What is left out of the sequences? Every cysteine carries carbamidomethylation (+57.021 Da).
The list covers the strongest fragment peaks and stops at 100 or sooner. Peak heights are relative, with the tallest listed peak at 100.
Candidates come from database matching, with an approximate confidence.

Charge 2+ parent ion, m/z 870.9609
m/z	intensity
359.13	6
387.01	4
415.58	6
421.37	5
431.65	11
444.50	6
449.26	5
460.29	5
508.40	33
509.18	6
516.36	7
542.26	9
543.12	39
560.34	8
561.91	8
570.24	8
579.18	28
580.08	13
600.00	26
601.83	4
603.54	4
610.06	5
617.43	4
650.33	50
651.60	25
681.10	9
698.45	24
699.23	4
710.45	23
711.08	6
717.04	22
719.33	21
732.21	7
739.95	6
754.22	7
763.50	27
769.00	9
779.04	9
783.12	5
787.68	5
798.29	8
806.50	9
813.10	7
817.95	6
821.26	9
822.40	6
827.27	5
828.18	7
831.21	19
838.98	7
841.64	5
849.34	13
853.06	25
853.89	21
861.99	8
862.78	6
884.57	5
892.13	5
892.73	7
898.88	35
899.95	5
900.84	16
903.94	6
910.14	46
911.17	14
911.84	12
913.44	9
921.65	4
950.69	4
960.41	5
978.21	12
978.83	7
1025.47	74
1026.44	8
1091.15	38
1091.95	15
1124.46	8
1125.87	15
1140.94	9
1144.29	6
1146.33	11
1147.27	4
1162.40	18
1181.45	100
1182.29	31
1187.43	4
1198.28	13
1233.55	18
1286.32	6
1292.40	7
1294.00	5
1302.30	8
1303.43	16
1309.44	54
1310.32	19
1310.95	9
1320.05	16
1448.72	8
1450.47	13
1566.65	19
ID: FGVQQGVDFIAASFVR (prob. 0.99)
Mass error: +4.4 ppm | Matched intensity: 57% | Source protein: Pyruvate kinase (C8U37_10390, A0A2T5IPF3) | Measured neutral mass: 1739.907 Da | Stretches of unproven order: F1-G2, S13-V15
Fragment assignments:
| m/z | ion |
|---|---|
| 508.40 | y(4) |
| 542.26 | b(5)-18 |
| 543.12 | b(5)-17 |
| 560.34 | b(5) |
| 579.18 | y(5) |
| 580.08 | y(5) isotope |
| 600.00 | b(6)-17 |
| 650.33 | y(6) |
| 719.33 | y(13)^2 |
| 763.50 | y(7) |
| 769.00 | y(14)^2 |
| 831.21 | b(8) |
| 861.99 | prec-18^2 |
| 910.14 | y(8) |
| 911.17 | y(8) isotope |
| 960.41 | b(9)-18 |
| 978.21 | b(9) |
| 1025.47 | y(9) |
| 1026.44 | y(9) isotope |
| 1091.15 | b(10) |
| 1091.95 | b(10) isotope |
| 1124.46 | y(10) |
| 1144.29 | b(11)-18 |
| 1162.40 | b(11) |
| 1181.45 | y(11) |
| 1182.29 | y(11) isotope |
| 1233.55 | b(12) |
| 1303.43 | b(13)-17 |
| 1309.44 | y(12) |
| 1310.32 | y(12) isotope |
| 1450.47 | b(14)-17 |
| 1566.65 | b(15) |

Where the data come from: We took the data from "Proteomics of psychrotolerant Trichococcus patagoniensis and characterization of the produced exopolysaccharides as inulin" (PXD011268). The sample derives from Trichococcus patagoniensis. The digesting enzyme was trypsin. Instrument and fragmentation method: LTQ Orbitrap, CID. Fragment tolerance: 0.5 m/z.